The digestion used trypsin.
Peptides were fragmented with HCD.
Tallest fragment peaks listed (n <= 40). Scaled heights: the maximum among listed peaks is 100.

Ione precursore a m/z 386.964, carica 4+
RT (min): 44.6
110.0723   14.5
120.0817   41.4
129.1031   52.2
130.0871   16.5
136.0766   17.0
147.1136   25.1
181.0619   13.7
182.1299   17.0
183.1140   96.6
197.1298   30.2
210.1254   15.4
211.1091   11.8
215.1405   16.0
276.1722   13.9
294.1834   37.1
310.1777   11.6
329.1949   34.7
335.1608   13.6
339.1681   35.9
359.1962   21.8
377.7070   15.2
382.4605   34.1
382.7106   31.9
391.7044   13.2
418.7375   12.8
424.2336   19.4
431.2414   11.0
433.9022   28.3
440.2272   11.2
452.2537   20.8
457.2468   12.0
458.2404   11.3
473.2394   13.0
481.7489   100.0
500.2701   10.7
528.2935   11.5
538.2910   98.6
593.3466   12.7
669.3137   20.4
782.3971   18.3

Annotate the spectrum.
y1 +K at 147.1136, y2 +F at 294.1834, y3 +H at 431.2414, y4 +P at 528.2935, y6^2 +RY at 424.2336, y7^2 +N[+0.9840] at 481.7489, y8^2 +L at 538.2910, y8^3 at 359.1962, y1-18 at 129.1031, y1-17 at 130.0871, y2-18 at 276.1722, y7-17^2 at 473.2394, b2-18 at 210.1254, b2-17 at 211.1091, b3-18 at 339.1681, b4-18 at 452.2537, b7-18^2 at 418.7375, b8-18^2 at 500.2701, p-18^4 at 382.4605, p-17^4 at 382.7106, Imm-H at 110.0723, Imm-F at 120.0817, Imm-Y at 136.0766

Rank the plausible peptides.
#1 QVEILN[+0.9840]RYPHFK [almost certain]

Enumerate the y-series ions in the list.
y1, y2, y3, y4, y6, y7 and y8.